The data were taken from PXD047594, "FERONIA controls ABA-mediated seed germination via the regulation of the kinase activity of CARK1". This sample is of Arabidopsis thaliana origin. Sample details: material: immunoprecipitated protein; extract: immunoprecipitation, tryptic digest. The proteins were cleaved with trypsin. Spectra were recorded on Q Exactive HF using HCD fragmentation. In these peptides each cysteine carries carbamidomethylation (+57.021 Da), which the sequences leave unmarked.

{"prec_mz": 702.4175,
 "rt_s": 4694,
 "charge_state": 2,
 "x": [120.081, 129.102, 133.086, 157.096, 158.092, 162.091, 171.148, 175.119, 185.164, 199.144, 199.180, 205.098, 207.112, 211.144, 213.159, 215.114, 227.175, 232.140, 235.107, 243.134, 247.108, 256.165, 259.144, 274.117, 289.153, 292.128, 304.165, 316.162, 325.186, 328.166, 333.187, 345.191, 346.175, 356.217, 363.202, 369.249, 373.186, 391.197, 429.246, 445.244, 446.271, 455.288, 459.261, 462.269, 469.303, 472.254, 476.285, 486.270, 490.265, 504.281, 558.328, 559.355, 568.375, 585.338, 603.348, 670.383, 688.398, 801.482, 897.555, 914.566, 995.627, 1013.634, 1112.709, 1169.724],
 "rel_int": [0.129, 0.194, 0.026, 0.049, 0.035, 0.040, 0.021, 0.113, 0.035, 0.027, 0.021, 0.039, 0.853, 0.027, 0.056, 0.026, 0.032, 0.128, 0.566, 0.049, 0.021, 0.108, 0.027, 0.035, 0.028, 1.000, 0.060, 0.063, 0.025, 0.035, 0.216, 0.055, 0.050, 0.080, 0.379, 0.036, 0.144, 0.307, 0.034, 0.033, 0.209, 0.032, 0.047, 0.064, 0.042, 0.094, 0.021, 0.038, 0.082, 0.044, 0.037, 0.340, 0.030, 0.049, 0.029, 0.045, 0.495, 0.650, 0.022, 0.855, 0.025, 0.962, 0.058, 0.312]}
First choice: SFGVVLLELLTGR
How sure: about even, 55%
Next best: SFGVVLLEILTGR, less likely, 10%; SFGVVLLELITGR, less likely, 10%; SFGVVLLEIITGR, less likely, 10%
Mass alone cannot separate the I and L versions.
Measured neutral mass: 1402.820 Da
Annotation, taking the likeliest candidate:
Imm-F	120.08
internal-GV-28	129.10
internal-GV	157.10
y1-17	158.09
internal-VV-28	171.15
y1	175.12
internal-VL-28	185.16
internal-VV	199.14
internal-LL-28	199.18
internal-FG	205.10
a2	207.11
internal-VL	213.16
y2-17	215.11
internal-LL	227.18
y2	232.14
b2	235.11
internal-LE	243.13
internal-GVV	256.17
b3-18	274.12
b3	292.13
internal-FGV	304.17
y3-17	316.16
y3	333.19
internal-LLE	356.22
a4	363.20
internal-GVVL	369.25
b4-18	373.19
b4	391.20
y4-17	429.25
y4	446.27
internal-VLLE	455.29
a5	462.27
internal-LLEL	469.30
b5-18	472.25
b5	490.27
y5	559.36
b6-18	585.34
b6	603.35
y6-18	670.38
y6	688.40
y7	801.48
y8	914.57
y9-18	995.63
y9	1013.63
y10	1112.71
y11	1169.72